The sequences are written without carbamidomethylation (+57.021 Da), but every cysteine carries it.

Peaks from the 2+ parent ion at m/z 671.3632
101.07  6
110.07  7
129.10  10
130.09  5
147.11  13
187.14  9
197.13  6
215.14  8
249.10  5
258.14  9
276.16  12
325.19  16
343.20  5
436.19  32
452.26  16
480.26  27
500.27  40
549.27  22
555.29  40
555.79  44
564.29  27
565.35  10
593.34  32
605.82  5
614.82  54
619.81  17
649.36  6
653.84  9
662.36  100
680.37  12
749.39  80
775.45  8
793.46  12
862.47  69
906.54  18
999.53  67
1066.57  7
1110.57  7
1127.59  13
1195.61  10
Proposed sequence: LTQHLSLLCEK, probability 99%
Backbone bonds with an ion: 10 of 10 | Stretches of unproven order: none
Interpreted peaks:
662.36 → y5
749.39 → y6
862.47 → y7
999.53 → y8
614.82 → y10(2+)
555.79 → y9-NH3(2+)
555.29 → y9-H2O(2+)
500.27 → y8(2+)
436.19 → y3
593.34 → b5
564.29 → y9(2+)
480.26 → b4
549.27 → y4
906.54 → b8
325.19 → b3-H2O
452.26 → a4
1127.59 → y9
147.11 → y1
793.46 → b7
680.37 → b6
276.16 → y2
129.10 → y1-H2O
1195.61 → b10
565.35 → a5
187.14 → a2
258.14 → y2-H2O
775.45 → b7-H2O
215.14 → b2
110.07 → H immonium
1110.57 → y9-NH3
1066.57 → b9
197.13 → b2-H2O
101.07 → Q immonium
130.09 → y1-NH3
605.82 → y10-H2O(2+)
343.20 → b3

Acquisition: The fragments were produced by HCD. Origin: chemical peptide synthesis.